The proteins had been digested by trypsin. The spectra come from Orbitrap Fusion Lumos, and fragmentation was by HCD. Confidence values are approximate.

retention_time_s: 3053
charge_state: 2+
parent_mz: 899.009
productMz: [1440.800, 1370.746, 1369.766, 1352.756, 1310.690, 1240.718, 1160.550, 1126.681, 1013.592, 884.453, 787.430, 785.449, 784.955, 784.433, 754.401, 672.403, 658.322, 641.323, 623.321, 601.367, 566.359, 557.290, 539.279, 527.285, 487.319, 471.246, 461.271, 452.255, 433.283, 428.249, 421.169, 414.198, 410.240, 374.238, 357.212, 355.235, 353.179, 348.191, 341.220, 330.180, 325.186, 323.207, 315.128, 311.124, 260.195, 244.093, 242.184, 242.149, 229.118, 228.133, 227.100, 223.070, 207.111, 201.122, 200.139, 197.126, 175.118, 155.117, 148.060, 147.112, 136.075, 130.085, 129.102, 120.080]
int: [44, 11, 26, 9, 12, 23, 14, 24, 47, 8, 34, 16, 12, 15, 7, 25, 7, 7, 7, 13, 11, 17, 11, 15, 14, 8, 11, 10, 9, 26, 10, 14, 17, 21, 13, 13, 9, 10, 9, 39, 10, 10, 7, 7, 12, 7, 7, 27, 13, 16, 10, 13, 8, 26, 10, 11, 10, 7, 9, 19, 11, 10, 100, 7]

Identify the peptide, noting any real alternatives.
  DLKAENLLLDANLNIK (prob. 99%)

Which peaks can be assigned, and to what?
147.112,y1
260.195,y2
374.238,y3
487.319,y4
601.367,y5
672.403,y6
787.430,y7
1013.592,y9
1126.681,y10
1240.718,y11
1369.766,y12
1440.800,y13
784.955,y14++
229.118,b2
357.212,b3
428.249,b4
557.290,b5
1310.690,b12
129.102,y1-H2O
130.085,y1-NH3
242.184,y2-H2O
1352.756,y12-NH3
410.240,b4-H2O
539.279,b5-H2O
201.122,a2
200.139,internal KA
228.133,internal NL
244.093,internal EN
315.128,internal AEN
414.198,internal LDAN

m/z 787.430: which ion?
At m/z 787.430: y7, corresponding to the last 7 residues (DANLNIK), charge 1+.

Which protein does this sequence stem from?
Serine/threonine-protein kinase SIK3 (Sik3, Q6P4S6), residues 188 to 203.